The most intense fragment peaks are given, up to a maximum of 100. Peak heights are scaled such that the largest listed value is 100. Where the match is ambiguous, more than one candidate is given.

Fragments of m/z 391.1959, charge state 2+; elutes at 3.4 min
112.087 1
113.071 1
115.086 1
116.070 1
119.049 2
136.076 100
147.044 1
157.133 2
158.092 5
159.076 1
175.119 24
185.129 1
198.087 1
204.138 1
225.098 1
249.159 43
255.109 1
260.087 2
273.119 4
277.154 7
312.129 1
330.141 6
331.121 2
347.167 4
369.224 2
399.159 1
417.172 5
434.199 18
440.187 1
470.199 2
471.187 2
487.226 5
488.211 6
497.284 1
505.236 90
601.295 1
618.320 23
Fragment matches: 175.12 [y1]; 347.17 [y3]; 434.20 [y4]; 505.24 [y5]; 618.32 [y6]; 277.15 [b2]; 158.09 [y1-NH3]; 273.12 [y2-NH3]; 330.14 [y3-NH3]; 417.17 [y4-NH3]; 487.23 [y5-H2O]; 488.21 [y5-NH3]; 601.30 [y6-NH3]; 249.16 [a2]; 157.13 [internal LA-CO]; 159.08 [internal AS]; 185.13 [internal LA]; 260.09 [internal SGD]; 112.09 [R-NH3 immonium]; 136.08 [Y immonium]
Candidate: YLASGDR
ID confidence: confident, 99%
Calculated mass: 780.3766 Da; Mass error: +0.8 ppm; Explained intensity: 94%; Bonds covered: 5 of 6; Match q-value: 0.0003

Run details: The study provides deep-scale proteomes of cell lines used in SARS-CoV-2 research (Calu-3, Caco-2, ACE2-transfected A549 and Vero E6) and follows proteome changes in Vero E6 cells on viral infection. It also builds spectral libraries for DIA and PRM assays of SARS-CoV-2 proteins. Enzymatic digestion was performed using trypsin. The spectra were recorded on Orbitrap Fusion Lumos.